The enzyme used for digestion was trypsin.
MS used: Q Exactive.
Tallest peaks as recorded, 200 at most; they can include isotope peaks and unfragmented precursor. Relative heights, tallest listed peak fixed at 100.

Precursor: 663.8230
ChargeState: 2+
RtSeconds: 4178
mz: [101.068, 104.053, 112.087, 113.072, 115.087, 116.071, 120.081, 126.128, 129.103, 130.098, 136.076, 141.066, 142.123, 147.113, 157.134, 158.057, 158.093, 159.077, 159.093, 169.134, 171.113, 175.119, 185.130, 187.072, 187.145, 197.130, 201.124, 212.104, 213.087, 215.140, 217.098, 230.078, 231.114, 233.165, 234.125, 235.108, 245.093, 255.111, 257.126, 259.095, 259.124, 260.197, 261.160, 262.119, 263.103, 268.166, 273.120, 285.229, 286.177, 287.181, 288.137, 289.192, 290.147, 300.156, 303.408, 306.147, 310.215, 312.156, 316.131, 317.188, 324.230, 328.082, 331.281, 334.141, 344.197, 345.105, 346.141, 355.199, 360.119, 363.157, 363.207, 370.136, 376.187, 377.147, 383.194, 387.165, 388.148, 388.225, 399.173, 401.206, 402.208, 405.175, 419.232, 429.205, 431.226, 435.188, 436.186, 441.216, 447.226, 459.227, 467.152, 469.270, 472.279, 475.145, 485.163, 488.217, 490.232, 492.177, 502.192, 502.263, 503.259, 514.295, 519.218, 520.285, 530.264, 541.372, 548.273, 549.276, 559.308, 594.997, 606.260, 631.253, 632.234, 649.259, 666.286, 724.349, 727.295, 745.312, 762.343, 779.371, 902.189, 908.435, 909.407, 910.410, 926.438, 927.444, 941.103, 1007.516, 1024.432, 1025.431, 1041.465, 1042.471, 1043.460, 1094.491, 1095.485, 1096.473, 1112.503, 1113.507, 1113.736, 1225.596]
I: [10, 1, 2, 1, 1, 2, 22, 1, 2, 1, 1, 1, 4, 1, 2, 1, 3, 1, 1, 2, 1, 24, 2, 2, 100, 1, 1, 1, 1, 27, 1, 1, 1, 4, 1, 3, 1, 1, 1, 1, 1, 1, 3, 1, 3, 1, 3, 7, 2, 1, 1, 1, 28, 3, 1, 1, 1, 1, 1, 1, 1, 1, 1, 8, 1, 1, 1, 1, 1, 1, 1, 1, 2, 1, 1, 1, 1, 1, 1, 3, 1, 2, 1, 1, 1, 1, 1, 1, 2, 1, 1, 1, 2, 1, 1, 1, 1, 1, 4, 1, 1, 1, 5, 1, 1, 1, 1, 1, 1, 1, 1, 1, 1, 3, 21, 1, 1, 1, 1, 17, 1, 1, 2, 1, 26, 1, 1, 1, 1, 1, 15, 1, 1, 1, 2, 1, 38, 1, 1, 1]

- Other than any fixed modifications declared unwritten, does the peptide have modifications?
  No, none.

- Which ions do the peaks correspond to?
  imm(R-NH3) 112.09, imm(F) 120.08, internal LA-CO 157.13, y1-NH3 158.09, internal AD-CO 159.08, y1 175.12, internal LA 185.13, internal AD 187.07, a2 187.15, b2-H2O 197.13, b2 215.14, internal ND 230.08, internal FL-CO 233.17, internal FN-CO 234.13, internal DF-CO 235.11, internal FL 261.16, internal FN 262.12, internal DF 263.10, b3-H2O 268.17, y2-NH3 273.12, b3 286.18, b3 iso1 287.18, y2 290.15, internal LAD 300.16, internal ADF 334.14, internal NDD 345.11, internal DFL 376.19, internal FND 377.15, b4-H2O 383.19, y3-H2O 387.17, y3-NH3 388.15, b4 401.21, b4 iso1 402.21, y3 405.18, internal LADF 447.23, internal LFND 490.23, internal FNDD 492.18, y4-NH3 502.19, y4 519.22, b5-H2O 530.26, b5 548.27, b5 iso1 549.28, y5-NH3 649.26, y5 666.29, y6-NH3 762.34, y6 779.37, y7-H2O 908.44, y7-NH3 909.41, y7-NH3 iso1 910.41, y7 926.44, y7 iso1 927.44, y8-NH3 1024.43, y8-NH3 iso1 1025.43, y8 1041.47, y8 iso1 1042.47, y9-H2O 1094.49, y9-NH3 1095.49, y9 1112.50, y9 iso1 1113.51, y10 1225.60

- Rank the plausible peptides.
  TLADFLFNDDR, probability 99%

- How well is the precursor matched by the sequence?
  That is an error of +4.7 ppm, since the calculated m/z is 663.8199.

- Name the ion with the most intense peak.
  The peak at m/z 187.145 is assigned to a2, which represents the first 2 residues (TL), charge 1+, minus CO.

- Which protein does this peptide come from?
  Chaperone protein ClpB (clpB, A0AA87TF51, Treponema medium), residues 621 to 631.

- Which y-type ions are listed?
  y1, y2, y3, y4, y5, y6, y7, y8, y9 and y10.